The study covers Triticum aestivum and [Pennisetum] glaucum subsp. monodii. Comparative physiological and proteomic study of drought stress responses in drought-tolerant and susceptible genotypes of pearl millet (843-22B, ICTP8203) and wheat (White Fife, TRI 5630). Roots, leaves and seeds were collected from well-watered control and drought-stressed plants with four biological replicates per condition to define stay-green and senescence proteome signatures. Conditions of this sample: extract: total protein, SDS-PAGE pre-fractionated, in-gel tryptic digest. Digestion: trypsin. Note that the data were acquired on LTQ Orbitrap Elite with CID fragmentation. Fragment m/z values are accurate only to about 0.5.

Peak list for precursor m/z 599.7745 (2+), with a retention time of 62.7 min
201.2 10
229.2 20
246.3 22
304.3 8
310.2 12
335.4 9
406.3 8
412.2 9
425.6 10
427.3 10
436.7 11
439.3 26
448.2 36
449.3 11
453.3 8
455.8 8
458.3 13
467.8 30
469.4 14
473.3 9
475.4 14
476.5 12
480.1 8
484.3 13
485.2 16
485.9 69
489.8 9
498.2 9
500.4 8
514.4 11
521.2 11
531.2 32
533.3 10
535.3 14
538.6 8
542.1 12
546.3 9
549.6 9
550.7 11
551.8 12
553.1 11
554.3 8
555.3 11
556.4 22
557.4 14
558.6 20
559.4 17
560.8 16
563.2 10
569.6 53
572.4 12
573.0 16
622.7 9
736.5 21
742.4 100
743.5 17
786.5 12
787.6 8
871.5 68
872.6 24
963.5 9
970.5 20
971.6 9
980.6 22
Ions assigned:
  246.3 y_2
  448.2 y_4
  742.4 y_6
  871.5 y_7
  970.5 y_8
  485.9 y_8²⁺
  535.3 y_9²⁺
  229.2 b_2
  310.2 b_3-H2O
  439.3 b_4-H2O
  201.2 a_2
  449.3 y_4 iso1
  743.5 y_6 iso1
  872.6 y_7 iso1
  971.6 y_8 iso1
Top candidate: EVVEFM[+15.9949]SDAR (prob. 0.99)
Modified residues: oxidation on M6; Elemental formula: C50H79N13O19S; Calculated mass: 1197.5336 Da; Precursor mass error: +0.7 ppm; Matched intensity: 41%; Bond coverage: 6 of 9; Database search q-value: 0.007; Observed mass: 1197.534 Da; Residues the ladder does not order: F5-M6, S7-D8, A9-R10